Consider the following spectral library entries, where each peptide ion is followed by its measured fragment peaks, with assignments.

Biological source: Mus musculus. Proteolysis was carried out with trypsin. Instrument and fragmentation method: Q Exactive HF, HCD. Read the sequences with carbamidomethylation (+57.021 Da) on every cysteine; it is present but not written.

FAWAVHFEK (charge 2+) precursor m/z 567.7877
120.081:100.0[imm. F] 127.086:5.9 129.102:34.9[y1-H2O]
130.065:7.7 130.086:13.2[y1-NH3] 131.081:6.3
132.080:8.7 136.075:19.8 141.102:3.2
143.118:1.7 147.101:2.1 147.112:17.6[y1]
155.118:4.1 157.097:1.6 157.134:3.7
158.093:3.8 159.077:3.9 159.091:50.2[imm. W]
169.134:4.7 170.059:5.3 173.128:4.4
175.118:13.1 177.102:1.6 182.129:1.6
183.113:6.1 183.149:5.8 185.092:2.9
185.165:3.4 187.086:5.5 187.144:3.1
191.117:20.5[a2] 197.128:6.4 199.107:3.4
199.180:10.8 200.139:5.9 201.123:3.2
212.101:2.1 213.160:3.1 215.139:2.8
217.135:1.7 219.112:6.6[b2] 219.149:1.6
226.118:6.5 226.154:2.9 227.176:5.3
228.134:3.8 230.128:4.7 232.140:2.7
233.165:3.7 237.134:4.6[int VH] 242.149:2.9
244.129:12.6 244.165:15.6 247.108:1.6
254.148:5.7 255.145:3.4 258.118:5.6
258.149:1.6 263.140:1.7 272.170:3.2
276.162:1.9 284.159:3.3 285.134:8.0[int HF]
308.171:9.2[int AVH] 325.187:6.6 341.217:3.0
343.196:4.0 369.177:1.8 396.165:1.8
405.193:1.8[b3] 423.222:9.0[y3] 438.270:3.3
450.224:5.7[y7-NH3^2] 454.301:4.0 455.238:1.7[int AVHF]
460.283:4.7 466.251:3.5 494.251:4.8[y8^2]
545.342:1.7 546.271:1.6 549.419:9.3
560.281:16.1[y4] 584.287:3.8 628.365:4.2
641.319:4.1 658.426:1.6 659.350:8.3[y5]
681.423:3.6 715.400:4.9 718.861:3.1
730.387:15.9[y6] 794.507:5.8 834.442:2.9
851.461:3.4 862.464:1.6 893.581:4.0
908.524:5.8 916.464:10.4[y7] 987.504:4.9[y8]
1091.541:4.2
Conf.: confident